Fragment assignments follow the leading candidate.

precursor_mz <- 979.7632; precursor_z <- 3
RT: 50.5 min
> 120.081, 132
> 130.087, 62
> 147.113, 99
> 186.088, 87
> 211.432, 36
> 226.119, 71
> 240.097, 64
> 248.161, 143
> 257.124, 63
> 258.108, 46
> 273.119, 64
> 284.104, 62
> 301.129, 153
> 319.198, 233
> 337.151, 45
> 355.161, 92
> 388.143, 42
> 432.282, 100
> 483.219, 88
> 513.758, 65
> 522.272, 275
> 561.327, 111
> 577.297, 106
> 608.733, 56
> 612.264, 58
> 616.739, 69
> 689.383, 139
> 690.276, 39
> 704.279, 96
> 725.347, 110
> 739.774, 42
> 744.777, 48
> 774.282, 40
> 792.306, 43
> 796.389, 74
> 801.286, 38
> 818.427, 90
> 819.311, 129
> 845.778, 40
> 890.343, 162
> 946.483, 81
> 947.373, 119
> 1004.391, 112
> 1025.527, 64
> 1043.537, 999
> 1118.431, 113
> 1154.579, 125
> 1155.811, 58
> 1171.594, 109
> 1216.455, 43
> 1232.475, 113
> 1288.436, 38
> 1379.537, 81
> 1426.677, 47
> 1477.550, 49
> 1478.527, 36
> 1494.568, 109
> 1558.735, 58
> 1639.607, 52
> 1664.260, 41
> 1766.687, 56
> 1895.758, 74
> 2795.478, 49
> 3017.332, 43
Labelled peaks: 120.081 (imm(F)), 130.087 (y1-NH3), 147.113 (y1), 186.088 (GQ internal), 226.119 (QP internal), 240.097 (QE-H2O internal), 248.161 (y2), 257.124 (QQ internal), 258.108 (QE internal), 273.119 (GQS internal), 301.129 (b2), 319.198 (y3), 337.151 (PQE-H2O internal), 355.161 (PQE internal), 388.143 (DSGQ internal), 432.282 (y4), 483.219 (QPQE internal), 513.758 (y9-NH3^2), 522.272 (y9^2), 561.327 (y5), 577.297 (y10-H2O^2), 612.264 (PQEQE internal), 616.739 (b12^2), 689.383 (y6), 690.276 (b13^2), 704.279 (b6), 725.347 (PQEQEL internal), 818.427 (y7), 819.311 (b7), 890.343 (b8), 946.483 (y8), 947.373 (b9), 1004.391 (b10), 1025.527 (y9-H2O), 1043.537 (y9), 1118.431 (b11), 1154.579 (y10-NH3), 1171.594 (y10), 1232.475 (b12), 1379.537 (b13), 1426.677 (y13-NH3), 1477.550 (b14-NH3), 1494.568 (b14), 1558.735 (y14), 1766.687 (b17)
Peptide: YHGQSMDAGGNNFDSGQQPQEQELATK (secure)
Modifications: none; Elemental formula: C121H181N37O47S; Monoisotopic mass: 2936.2631 Da; Precursor mass error: +1.6 ppm; Matched intensity: 85%; Bond coverage: 20 of 26; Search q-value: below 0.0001; Order not shown by the fragments: Y1-H2, G3-M6, S15-Q17

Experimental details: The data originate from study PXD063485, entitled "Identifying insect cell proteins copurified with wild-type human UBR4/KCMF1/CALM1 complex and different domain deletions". The sample was obtained from Trichoplusia ni. The sample: strain: High Five cells; material: purified recombinant human UBR4/KCMF1/CALM1 complex with copurified insect proteins; extract: HisTrap affinity and size-exclusion purification. Protein digestion was performed with trypsin. The measurements used Orbitrap Exploris 480 as the mass spectrometer and HCD for fragmentation.